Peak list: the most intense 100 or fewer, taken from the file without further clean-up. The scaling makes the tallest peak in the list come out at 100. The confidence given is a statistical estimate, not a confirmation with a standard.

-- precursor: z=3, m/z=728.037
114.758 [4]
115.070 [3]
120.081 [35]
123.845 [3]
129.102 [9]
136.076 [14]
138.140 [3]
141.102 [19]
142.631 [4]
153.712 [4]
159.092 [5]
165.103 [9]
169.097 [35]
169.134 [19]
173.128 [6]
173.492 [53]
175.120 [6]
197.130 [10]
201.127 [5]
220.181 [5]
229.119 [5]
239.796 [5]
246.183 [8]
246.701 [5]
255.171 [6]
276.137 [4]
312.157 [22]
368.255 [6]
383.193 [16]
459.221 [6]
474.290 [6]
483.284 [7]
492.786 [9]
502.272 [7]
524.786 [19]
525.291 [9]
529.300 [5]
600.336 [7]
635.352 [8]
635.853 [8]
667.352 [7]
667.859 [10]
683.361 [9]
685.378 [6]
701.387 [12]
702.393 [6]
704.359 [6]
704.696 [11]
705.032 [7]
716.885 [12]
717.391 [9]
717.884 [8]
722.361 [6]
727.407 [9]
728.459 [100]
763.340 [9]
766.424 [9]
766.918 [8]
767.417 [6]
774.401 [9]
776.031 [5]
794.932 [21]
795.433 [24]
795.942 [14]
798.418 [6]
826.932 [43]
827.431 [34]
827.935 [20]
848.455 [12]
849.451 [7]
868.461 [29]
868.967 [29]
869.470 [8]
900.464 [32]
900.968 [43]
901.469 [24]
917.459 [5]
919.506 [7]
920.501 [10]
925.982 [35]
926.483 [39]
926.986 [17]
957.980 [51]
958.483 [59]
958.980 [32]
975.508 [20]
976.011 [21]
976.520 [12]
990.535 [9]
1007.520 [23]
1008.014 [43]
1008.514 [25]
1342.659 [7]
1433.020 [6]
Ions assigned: 120.08 Imm-F, 136.08 Imm-Y, 141.10 a2, 169.10 b2, 175.12 y1, 312.16 int PVD, 383.19 b4, 492.79 y8-CH4SO^2, 524.79 y8^2, 525.29 y8^2+i, 635.35 y11-CH4SO^2, 635.85 y11-CH4SO^2+i, 667.35 y11^2, 667.86 y11^2+i, 704.36 y18^3, 704.70 y18^3+i, 705.03 y18^3+2i, 716.89 y12^2, 717.39 y12^2+i, 722.36 p-NH3^3, 766.42 y13-CH4SO^2, 794.93 y14-CH4SO^2, 795.43 y14-CH4SO^2+i, 798.42 y13^2, 826.93 y14^2, 827.43 y14^2+i, 827.94 y14^2+2i, 848.46 y6, 868.46 y15-CH4SO^2, 868.97 y15-CH4SO^2+i, 869.47 y15-CH4SO^2+2i, 900.46 y15^2, 900.97 y15^2+i, 901.47 y15^2+2i, 925.98 y16-CH4SO^2, 926.48 y16-CH4SO^2+i, 926.99 y16-CH4SO^2+2i, 957.98 y16^2, 958.48 y16^2+i, 958.98 y16^2+2i, 975.51 y17-CH4SO^2, 976.01 y17-CH4SO^2+i, 976.52 y17-CH4SO^2+2i, 1007.52 y17^2, 1008.01 y17^2+i, 1008.51 y17^2+2i
Peptide call: APVDFGYVGIDSILEQM(ox)RR (prob. 99%)
PTMs: oxidation on M17
Calculated mass: 2181.0888 Da
Intensity explained: 67%
Bond coverage: 11 of 18
From protein: Septin-9 (SEPTIN9, Q9UHD8)
Residues: 272-290
Neutral mass: 2181.089 Da

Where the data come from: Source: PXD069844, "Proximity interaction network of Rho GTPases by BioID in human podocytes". This one is from Homo sapiens. The sample: material: immortalized podocytes, streptavidin pulldown; treatment: BioID bait Cdc42; genotype: wild type. The peptides come from proteins digested with trypsin. Instrument for these spectra: Orbitrap Fusion.